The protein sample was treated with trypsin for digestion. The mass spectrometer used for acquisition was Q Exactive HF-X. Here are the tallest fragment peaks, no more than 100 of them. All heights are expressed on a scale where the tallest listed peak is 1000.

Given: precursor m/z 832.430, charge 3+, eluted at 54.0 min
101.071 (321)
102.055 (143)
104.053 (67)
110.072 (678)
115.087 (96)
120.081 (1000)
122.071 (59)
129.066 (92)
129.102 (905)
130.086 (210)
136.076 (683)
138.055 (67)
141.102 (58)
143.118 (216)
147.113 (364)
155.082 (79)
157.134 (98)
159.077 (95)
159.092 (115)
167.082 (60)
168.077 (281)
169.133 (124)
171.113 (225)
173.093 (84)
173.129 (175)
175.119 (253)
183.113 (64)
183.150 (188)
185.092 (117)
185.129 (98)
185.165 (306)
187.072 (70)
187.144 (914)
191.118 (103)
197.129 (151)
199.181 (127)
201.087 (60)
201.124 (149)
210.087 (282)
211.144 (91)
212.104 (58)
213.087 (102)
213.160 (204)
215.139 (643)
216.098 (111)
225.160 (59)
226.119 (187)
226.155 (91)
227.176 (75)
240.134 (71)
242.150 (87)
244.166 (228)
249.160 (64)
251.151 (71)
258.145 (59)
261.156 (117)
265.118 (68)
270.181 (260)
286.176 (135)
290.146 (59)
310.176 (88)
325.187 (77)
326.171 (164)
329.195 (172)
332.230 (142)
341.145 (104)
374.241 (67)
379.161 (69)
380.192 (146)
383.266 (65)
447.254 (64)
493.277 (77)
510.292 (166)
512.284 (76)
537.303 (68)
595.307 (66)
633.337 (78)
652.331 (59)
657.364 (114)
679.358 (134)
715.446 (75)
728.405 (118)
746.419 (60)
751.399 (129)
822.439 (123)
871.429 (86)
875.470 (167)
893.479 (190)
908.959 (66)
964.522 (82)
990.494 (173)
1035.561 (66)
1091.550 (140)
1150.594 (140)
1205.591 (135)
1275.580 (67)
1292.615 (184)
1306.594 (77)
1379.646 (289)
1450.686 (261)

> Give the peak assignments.
- y1, 147.11
- y2, 332.23
- y3, 447.25
- y4, 633.34
- y5, 746.42
- y6, 893.48
- y7, 964.52
- y8, 1035.56
- y9, 1150.59
- y16²⁺, 908.96
- b3, 380.19
- b4, 493.28
- b5, 679.36
- y1-H2O, 129.10
- y1-NH3, 130.09
- y5-H2O, 728.41
- y6-H2O, 875.47
- a2, 215.14
- Q immonium, 101.07
- E immonium, 102.06
- H immonium, 110.07
- F immonium, 120.08
- W immonium, 159.09

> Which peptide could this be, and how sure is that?
1) IEHLWPQGPSTVDAAFLWDK[+57.0215]K	strong

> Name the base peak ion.
m/z 120.081 represents F immonium, namely the immonium ion of phenylalanine.

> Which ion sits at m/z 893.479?
m/z 893.479 corresponds to y6, i.e. the last 6 residues (FLWDKK), charge 1+.

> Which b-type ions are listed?
b3, b4 and b5.

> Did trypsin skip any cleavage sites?
Zero.